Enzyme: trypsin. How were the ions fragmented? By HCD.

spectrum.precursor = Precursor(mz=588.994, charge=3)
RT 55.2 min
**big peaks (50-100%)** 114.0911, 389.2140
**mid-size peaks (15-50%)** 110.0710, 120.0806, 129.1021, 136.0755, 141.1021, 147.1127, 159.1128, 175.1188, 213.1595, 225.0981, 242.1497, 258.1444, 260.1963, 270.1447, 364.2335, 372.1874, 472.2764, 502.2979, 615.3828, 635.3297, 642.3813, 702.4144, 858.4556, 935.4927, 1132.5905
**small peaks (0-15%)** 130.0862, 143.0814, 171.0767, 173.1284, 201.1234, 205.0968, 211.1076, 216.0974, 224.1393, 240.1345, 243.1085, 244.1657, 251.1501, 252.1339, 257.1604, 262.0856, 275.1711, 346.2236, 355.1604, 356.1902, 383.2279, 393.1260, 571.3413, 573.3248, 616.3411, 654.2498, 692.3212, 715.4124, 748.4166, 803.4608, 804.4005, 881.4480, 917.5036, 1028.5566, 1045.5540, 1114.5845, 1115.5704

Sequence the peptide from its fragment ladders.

Precursor neutral mass is 1763.960 Da (m/z 588.994, charge state 3+).

y-ion ladder, read starting at the C-terminus, from H2O plus a proton (19.018):
y1 147.1127: +128.0949 = K
y2 275.1711: +128.0584 = Q
y3 389.2140: +114.0429 = N
y4 502.2979: +113.0839 = L/I
y5 615.3828: +113.0849 = L/I
y6 702.4144: +87.0316 = S
y7 803.4608: +101.0464 = T
y8 917.5036: +114.0428 = N
y9 1045.5540: +128.0504 = Q
y10 1132.5905: +87.0365 = S
Interval from the last y ion to the full peptide (MH+): 632.38 = residues not identified by this step

The b ions, taken from the N-terminus, build up from a proton (1.007):
b? 270.1447: +269.1374 = residues not identified by this step
b? 383.2279: +113.0832 = L/I

Joining the ladders at b 383.2279 and y 1132.5905: 250.16 = a gap that could be H + L/I

These singly charged ions give only part of the sequence: (269.1374 Da)L(250.16 Da)SQNTSLLNQK. I and L are not distinguished.

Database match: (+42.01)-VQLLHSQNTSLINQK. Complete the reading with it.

(+42.01)-VQ weighs 269.138, for the gap of 269.1374.
LH weighs 250.143, for the gap of 250.16.
The whole peptide comes to 1763.953 Da, against 1763.960 measured.

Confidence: 0.99
Peak identities:
imm H 110.0710
a(1) 114.0911
y(1)-H2O 129.1021
y(1)-NH3 130.0862
y(1) 147.1127
internal SL-CO 173.1284
internal SL 201.1234
internal SQ 216.0974
internal HS 225.0981
a(2) 242.1497
internal QN 243.1085
internal LH 251.1501
b(2)-H2O 252.1339
y(2)-H2O 257.1604
y(2)-NH3 258.1444
b(2) 270.1447
y(2) 275.1711
internal INQ 356.1902
internal LLH 364.2335
y(3)-NH3 372.1874
b(3) 383.2279
y(3) 389.2140
y(4) 502.2979
y(5) 615.3828
b(5)-NH3 616.3411
y(11)^2 635.3297
y(6) 702.4144
y(13)^2 748.4166
y(7) 803.4608
y(8) 917.5036
y(9) 1045.5540
y(10)-H2O 1114.5845
y(10)-NH3 1115.5704
y(10) 1132.5905